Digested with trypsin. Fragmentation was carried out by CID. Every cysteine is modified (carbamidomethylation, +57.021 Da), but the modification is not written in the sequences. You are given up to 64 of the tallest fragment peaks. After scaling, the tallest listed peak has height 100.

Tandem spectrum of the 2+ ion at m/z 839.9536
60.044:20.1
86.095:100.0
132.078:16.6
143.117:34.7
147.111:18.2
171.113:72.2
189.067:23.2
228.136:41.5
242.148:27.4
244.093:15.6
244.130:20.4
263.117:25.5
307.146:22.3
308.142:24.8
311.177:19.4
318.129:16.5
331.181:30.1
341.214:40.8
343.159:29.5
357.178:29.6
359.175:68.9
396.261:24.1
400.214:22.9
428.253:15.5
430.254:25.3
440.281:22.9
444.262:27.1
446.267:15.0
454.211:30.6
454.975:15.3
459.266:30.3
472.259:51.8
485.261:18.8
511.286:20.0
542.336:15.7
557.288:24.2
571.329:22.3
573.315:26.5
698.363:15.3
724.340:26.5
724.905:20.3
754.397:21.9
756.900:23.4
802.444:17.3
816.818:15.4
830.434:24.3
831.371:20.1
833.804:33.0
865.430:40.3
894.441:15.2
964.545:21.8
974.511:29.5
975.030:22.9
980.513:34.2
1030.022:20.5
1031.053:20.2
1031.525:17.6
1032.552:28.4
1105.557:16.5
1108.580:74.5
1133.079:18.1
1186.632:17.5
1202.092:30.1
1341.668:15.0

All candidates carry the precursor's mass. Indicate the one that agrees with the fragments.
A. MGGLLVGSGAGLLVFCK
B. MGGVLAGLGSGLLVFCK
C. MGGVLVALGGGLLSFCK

MGGLLVGSGAGLLVFCK, option A.

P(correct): 99%
What each peak is: immonium S = 60.044 | immonium L/I = 86.095 | y(1) = 147.111 | b(2) = 189.067 | int(GGL) = 228.136 | int(AGL) = 242.148 | int(VGS) = 244.130 | y(2) = 307.146 | a(4) = 331.181 | b(4) = 359.175 | a(5) = 444.262 | y(3) = 454.211 | b(5) = 472.259 | b(6) = 571.329 | b(9)-H2O = 754.397 | y(9) = 964.545 | y(11) = 1108.580